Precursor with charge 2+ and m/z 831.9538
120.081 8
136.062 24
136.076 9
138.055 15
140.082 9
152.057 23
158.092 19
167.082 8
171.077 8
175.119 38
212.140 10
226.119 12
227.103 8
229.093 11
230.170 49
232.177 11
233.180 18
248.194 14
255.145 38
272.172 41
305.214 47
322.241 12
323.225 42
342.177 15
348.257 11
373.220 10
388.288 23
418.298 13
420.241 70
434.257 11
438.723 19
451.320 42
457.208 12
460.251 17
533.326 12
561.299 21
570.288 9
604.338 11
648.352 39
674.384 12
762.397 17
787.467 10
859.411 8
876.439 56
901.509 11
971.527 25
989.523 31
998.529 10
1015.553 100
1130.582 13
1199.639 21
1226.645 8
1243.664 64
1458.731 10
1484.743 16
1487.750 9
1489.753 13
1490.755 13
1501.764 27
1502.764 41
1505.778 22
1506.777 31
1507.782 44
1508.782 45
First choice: [TMTpro]-DIDNNLITSTPR
Match confidence: 0.99
PTMs: a TMTpro tag on the N-terminus
Formula: C64[13C]7H120N18[15N]2O25
Calculated monoisotopic mass: 1661.8909 Da
Mass error: +1.3 ppm
Backbone bonds with an ion: 11 of 11
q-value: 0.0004
Protein match: CTD small phosphatase-like protein 2 (Ctdspl2, Q8BG15)
Protein positions: 77-88
Precursor neutral mass: 1661.893 Da
Interpreted peaks: 158.09 [y1-NH3], 175.12 [y1], 229.09 [internal NN], 255.15 [y2-NH3], 272.17 [y2], 305.21 [intact tag], 342.18 [internal NNL], 373.22 [y3], 420.24 [b1], 457.21 [internal IDNN], 460.25 [y4], 533.33 [b2], 561.30 [y5], 648.35 [b3], 674.38 [y6], 762.40 [b4], 787.47 [y7], 859.41 [b5-NH3], 876.44 [b5], 901.51 [y8], 989.52 [b6], 998.53 [y9-NH3], 1015.55 [y9], 1130.58 [y10], 1226.65 [y11-NH3], 1243.66 [y11]

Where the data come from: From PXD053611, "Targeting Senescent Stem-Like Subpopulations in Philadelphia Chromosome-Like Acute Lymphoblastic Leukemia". The material is from Mus musculus. Experimental condition: run type: fraction series; material: leukemia cells from xenograft; health: CRLF2-rearranged Ph-like B-cell acute lymphoblastic leukemia; treatment: ruxolitinib in vivo; extract: TiO2 phosphopeptide enrichment; mixed channels: ruxolitinib 0, 3, 7, 28, 56 days in two xenograft models; fraction: 17. Protein digestion was performed with trypsin. Run on Q Exactive HF, fragmented with HCD.